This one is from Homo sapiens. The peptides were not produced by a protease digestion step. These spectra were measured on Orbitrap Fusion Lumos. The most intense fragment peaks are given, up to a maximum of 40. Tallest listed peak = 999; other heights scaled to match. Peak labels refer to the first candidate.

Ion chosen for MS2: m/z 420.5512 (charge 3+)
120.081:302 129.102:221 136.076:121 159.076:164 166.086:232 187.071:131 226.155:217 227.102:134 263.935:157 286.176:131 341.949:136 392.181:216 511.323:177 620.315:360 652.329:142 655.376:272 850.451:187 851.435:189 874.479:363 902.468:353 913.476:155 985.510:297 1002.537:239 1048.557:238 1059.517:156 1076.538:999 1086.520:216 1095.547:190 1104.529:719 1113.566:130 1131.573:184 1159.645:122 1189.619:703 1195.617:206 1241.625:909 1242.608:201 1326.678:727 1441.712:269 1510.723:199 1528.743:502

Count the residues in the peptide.
The peptide has 10 residues.

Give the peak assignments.
166.086 is y1; 392.181 is y3; 874.479 is y7; 1002.537 is y8; 1131.573 is y9; 985.510 is y8-NH3; 1113.566 is y9-H2O; 850.451 is b7-H2O; 851.435 is b7-NH3; 1076.538 is b9-H2O; 120.081 is imm(F)

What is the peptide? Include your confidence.
QEQTRPKPEF
Assignment confidence: 99%

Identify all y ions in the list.
y1, y3, y7, y8 and y9.

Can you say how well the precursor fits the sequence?
Since the calculated m/z is 420.5508, the error works out to +0.9 ppm.

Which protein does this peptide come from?
Intracellular hyaluronan-binding protein 4 (HABP4, Q5JVS0), residues 300 to 309.

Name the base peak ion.
What appears at m/z 1076.538 is b9-H2O, namely the first 9 residues (QEQTRPKPE), charge 1+ after loss of water.